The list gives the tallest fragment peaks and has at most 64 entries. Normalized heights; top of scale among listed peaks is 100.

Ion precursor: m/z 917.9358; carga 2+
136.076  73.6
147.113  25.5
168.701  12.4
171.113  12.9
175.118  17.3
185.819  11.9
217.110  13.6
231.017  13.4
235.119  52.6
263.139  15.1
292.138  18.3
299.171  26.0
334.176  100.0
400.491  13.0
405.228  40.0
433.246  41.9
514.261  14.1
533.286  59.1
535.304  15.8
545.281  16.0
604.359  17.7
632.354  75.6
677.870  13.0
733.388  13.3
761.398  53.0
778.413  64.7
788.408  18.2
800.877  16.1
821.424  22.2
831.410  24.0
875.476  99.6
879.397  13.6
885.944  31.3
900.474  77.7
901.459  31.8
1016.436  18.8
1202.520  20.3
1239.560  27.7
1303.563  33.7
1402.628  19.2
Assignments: 136.076 immonium Y; 147.113 y1; 171.113 b2; 334.176 b3; 433.246 b4; 879.397 y8; 885.944 p-64^2; 1016.436 y9; 1202.520 y11; 1239.560 y12-64; 1303.563 y12; 1402.628 y13
Call: GIYVVTADHGNAEDM[+15.9949]VK [confident, 99%]
PTMs: oxidation on M15
Calculated monoisotopic mass: 1833.8567 Da
Cleavages seen: 8 of 16
Neutral mass: 1833.857 Da
Order not fixed by the main ion series: G1-I2, A7-D8, G10-V16

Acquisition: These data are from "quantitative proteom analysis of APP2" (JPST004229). The biological source of the sample is Arabidopsis thaliana. The digest was prepared with trypsin. MS2 spectra: HCD, acquired on Orbitrap Exploris 480.